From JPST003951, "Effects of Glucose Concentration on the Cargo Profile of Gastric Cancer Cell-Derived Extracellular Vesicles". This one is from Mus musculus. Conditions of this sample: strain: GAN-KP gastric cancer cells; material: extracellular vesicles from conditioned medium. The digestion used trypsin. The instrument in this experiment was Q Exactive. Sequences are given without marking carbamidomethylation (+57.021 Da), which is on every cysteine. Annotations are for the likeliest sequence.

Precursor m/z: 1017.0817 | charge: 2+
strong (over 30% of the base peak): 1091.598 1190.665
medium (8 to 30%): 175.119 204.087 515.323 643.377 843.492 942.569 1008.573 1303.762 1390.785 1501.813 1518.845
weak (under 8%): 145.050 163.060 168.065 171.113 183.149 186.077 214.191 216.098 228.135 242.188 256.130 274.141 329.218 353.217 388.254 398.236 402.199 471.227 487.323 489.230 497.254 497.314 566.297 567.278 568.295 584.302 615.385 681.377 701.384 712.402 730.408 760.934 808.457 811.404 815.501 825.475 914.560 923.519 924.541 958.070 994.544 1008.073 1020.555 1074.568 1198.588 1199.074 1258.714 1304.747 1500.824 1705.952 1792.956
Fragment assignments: {"y1": 175.119, "a2": 214.191, "internal QS": 216.098, "internal VQ": 228.135, "b2": 242.188, "internal SSV-H2O": 256.130, "internal SSV": 274.141, "b3": 329.218, "b4-H2O": 398.236, "internal SSVQ": 402.199, "a5": 487.323, "y4": 497.254, "b5-H2O": 497.314, "b5": 515.323, "y5": 568.295, "a6": 615.385, "b6": 643.377, "y6": 681.377, "b7-H2O": 712.402, "b7": 730.408, "a8": 815.501, "b8-H2O": 825.475, "b8": 843.492, "y8": 923.519, "b9-H2O": 924.541, "b9": 942.569, "y9": 994.544, "precursor-H2O(2+)": 1008.073, "precursor-NH3(2+)": 1008.573, "y10-NH3": 1074.568, "y10": 1091.598, "y11": 1190.665, "y12": 1303.762, "y13": 1390.785, "y14-H2O": 1500.824, "y14-NH3": 1501.813, "y14": 1518.845}
Proposed sequence: KISSVQSIVPALEIANAHR
ID confidence: 0.99
PTMs: none; Elemental formula: C89H153N27O27; Calculated monoisotopic mass: 2032.1429 Da; Mass error: +2.9 ppm; Bond coverage: 13 of 18; Protein match: 60 kDa heat shock protein, mitochondrial (Hspd1, P63038); Species: Mus musculus; Observed mass: 2032.149 Da; Order taken from the database: K1-I2, S4-V5, L12-E13, N16-H18